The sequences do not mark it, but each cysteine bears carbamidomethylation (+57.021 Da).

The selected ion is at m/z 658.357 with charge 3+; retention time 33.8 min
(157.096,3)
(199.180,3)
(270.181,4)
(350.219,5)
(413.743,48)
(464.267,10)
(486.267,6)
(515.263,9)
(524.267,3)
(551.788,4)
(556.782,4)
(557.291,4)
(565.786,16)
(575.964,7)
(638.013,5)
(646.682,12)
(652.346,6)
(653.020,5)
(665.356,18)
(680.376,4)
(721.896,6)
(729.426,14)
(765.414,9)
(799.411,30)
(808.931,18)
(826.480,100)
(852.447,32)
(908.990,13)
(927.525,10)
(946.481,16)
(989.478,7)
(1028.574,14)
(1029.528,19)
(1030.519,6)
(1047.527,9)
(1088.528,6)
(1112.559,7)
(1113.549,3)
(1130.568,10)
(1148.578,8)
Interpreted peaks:
852.45,y18^2
665.36,y14^2
808.93,y17^2
908.99,y19^2
765.41,y16^2
721.90,y15^2
652.35,precursor-H2O^3
486.27,y5
551.79,y11^2
270.18,b3
157.10,b2
Likeliest peptide: GVLSSSLGAVLSAHHAPGNAK
Certainty: 0.90
Molecular formula: C85H141N27O27 | Calculated mass: 1972.0490 Da | Share of listed intensity explained: 23% | Cleavages seen: 8 of 20 | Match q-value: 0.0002 | Stretches of unproven order: G1-V2, G8-V10, L11-A16, P17-K21
Probable second peptide in the scan: VLHTSNFFTTPAGLQAAAK/3 at m/z 658.69, with b3 350.22, y8 729.43, b7 799.41, y9 826.48, y10 927.53, b8 946.48, y11 1028.57, b9 1047.53, b10 1148.58

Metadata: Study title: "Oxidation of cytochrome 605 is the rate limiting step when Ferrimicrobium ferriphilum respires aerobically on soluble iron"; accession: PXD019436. Organism(s): Ferrimicrobium acidiphilum DSM 19497. Conditions of this sample: strain: DSM 19497; material: cells. Digestion: trypsin. Acquired on Orbitrap Fusion with HCD.